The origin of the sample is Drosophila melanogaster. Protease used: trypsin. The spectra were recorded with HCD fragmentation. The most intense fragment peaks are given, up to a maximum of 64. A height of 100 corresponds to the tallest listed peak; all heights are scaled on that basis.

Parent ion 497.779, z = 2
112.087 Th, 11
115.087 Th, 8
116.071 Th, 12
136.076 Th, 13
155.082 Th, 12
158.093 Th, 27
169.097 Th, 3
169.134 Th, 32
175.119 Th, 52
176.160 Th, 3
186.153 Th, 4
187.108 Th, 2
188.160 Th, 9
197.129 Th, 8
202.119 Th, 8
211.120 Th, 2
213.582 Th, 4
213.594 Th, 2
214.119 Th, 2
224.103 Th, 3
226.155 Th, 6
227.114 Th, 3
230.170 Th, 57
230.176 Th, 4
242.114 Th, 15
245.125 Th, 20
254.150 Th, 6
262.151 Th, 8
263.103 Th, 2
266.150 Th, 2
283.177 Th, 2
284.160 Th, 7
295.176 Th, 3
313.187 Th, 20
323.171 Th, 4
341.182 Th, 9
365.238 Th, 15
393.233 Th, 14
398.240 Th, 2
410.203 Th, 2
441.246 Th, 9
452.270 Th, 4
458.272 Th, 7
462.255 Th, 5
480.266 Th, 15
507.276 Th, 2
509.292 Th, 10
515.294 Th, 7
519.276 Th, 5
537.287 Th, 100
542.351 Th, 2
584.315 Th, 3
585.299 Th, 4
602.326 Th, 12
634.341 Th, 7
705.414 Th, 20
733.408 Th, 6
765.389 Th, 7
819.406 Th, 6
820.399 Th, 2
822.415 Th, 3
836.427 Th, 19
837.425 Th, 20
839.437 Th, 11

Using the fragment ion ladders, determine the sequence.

The precursor at m/z 497.779 with charge 2+ has a neutral mass of 993.543 Da.

Reading the y ions from the C-terminus, with water plus a proton (19.018) as the start:
y1 175.119: +156.101 = R
y2 262.151: +87.032 = S
y4 458.272: +196.121 = a gap that could be P + V
y5 515.294: +57.022 = G
y6 602.326: +87.032 = S
From the end of the y ladder to the whole peptide (MH+): 392.22 = Y with the terminal +229.16

Here is the b series, read from the N-terminus and starting from a proton (1.007):
b1 393.233: +392.226 = Y with the terminal +229.16
b2 480.266: +87.033 = S
b3 537.287: +57.021 = G
b4 634.341: +97.054 = P
b5 733.408: +99.067 = V
From the last b ion to the whole peptide (MH+ - H2O): 243.13 = a gap that could be R + S

The assignment is [TMT6plex]-YSGPVSR, and calculation gives its mass as 993.545 Da.

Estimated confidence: high
Ion assignments: {"112.09": "imm(R-NH3)", "136.08": "imm(Y)", "155.08": "internal GP", "158.09": "y1-NH3", "169.10": "internal VS-H2O", "169.13": "internal PV-CO", "175.12": "y1", "187.11": "internal VS", "197.13": "internal PV", "224.10": "internal SGP-H2O", "230.17": "cleaved tag", "242.11": "internal SGP", "245.13": "y2-NH3", "254.15": "internal GPV", "262.15": "y2", "266.15": "internal PVS-H2O", "284.16": "internal PVS", "341.18": "internal SGPV", "365.24": "a1", "393.23": "b1", "441.25": "y4-NH3", "452.27": "a2", "458.27": "y4", "462.26": "b2-H2O", "480.27": "b2", "509.29": "a3", "515.29": "y5", "519.28": "b3-H2O", "537.29": "b3", "584.32": "y6-H2O", "585.30": "y6-NH3", "602.33": "y6", "634.34": "b4", "705.41": "a5", "733.41": "b5"}